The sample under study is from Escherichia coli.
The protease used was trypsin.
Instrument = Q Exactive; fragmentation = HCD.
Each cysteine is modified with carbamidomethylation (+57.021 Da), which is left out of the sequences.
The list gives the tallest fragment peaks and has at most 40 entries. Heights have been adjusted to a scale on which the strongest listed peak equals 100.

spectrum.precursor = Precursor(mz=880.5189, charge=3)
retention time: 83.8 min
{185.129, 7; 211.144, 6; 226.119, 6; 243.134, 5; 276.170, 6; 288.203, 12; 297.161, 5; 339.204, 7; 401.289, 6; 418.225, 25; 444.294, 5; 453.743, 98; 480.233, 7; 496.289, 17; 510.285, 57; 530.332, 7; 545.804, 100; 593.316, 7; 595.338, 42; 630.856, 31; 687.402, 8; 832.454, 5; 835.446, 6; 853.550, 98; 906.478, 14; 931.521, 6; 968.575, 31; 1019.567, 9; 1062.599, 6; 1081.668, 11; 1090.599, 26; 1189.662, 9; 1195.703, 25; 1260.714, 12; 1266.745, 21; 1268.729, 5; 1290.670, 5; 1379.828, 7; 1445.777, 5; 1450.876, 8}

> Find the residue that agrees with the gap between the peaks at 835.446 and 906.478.
The distance between the peaks is 71.032, which fits the residue mass of alanine (A), 71.037.

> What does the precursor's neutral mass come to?
M = (m/z − 1.00728) × 3 = 2638.535 Da.

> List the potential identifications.
- DRAHILEALAVALANIDPIIELIR | 0.90

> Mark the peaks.
288.203 (y2), 401.289 (y3), 530.332 (y4), 853.550 (y7), 968.575 (y8), 1081.668 (y9), 1195.703 (y10), 1266.745 (y11), 1379.828 (y12), 1450.876 (y13), 480.233 (b4), 593.316 (b5), 297.161 (b5++), 835.446 (b7), 418.225 (b7++), 906.478 (b8), 453.743 (b8++), 1019.567 (b9), 510.285 (b9++), 1090.599 (b10), 545.804 (b10++), 1189.662 (b11), 595.338 (b11++), 1260.714 (b12), 630.856 (b12++), 687.402 (b13++), 1062.599 (a10), 185.129 (int(AL)), 211.144 (int(PI)), 243.134 (int(LE))

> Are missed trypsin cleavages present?
Total missed: 1 (after R2).

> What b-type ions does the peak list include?
b4, b5, b7, b8, b9, b10, b11, b12 and b13.

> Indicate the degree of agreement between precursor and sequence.
The deviation from the calculated m/z of 880.5130 is +6.8 ppm.